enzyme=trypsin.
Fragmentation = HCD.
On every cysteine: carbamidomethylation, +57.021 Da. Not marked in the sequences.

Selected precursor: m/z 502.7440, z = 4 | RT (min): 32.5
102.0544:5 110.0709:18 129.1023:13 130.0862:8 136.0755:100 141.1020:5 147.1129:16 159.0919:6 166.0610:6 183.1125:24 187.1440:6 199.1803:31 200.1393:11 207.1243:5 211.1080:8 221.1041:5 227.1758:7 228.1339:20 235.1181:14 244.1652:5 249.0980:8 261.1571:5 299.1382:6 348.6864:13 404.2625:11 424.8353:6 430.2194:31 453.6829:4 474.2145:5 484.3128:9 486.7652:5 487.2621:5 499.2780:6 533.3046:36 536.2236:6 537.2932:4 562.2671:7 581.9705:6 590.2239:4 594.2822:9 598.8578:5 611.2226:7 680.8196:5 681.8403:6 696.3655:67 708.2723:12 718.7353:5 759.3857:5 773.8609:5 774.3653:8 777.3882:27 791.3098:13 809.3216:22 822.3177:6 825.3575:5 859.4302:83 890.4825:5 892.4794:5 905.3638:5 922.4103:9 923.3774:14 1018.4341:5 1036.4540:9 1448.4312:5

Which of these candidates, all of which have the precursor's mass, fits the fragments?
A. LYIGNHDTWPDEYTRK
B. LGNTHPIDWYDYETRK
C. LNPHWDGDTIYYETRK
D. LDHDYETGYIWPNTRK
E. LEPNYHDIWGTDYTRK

Best fit: C
b and y ions with a match: 4 for A, 5 for B, 14 for C, 2 for D and 2 for E.

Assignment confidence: 0.99
Peak annotations: 147.1129 y1; 404.2625 y3; 533.3046 y4; 696.3655 y5; 348.6864 y5^2+; 859.4302 y6; 430.2194 y6^2+; 486.7652 y7^2+; 537.2932 y8^2+; 680.8196 y11^2+; 773.8609 y12^2+; 594.2822 y14^3+; 228.1339 b2; 1036.4540 b9; 129.1023 y1-18; 130.0862 y1-17; 211.1080 b2-17; 1018.4341 b9-18; 922.4103 b15-18^2+; 200.1393 a2; 207.1243 internal-PH-28; 235.1181 internal-PH; 536.2236 internal-PHWD; 708.2723 internal-PHWDGD; 102.0544 Imm-E; 110.0709 Imm-H; 136.0755 Imm-Y; 159.0919 Imm-W; 487.2621 y7^2+ isotope; 774.3653 y12^2+ isotope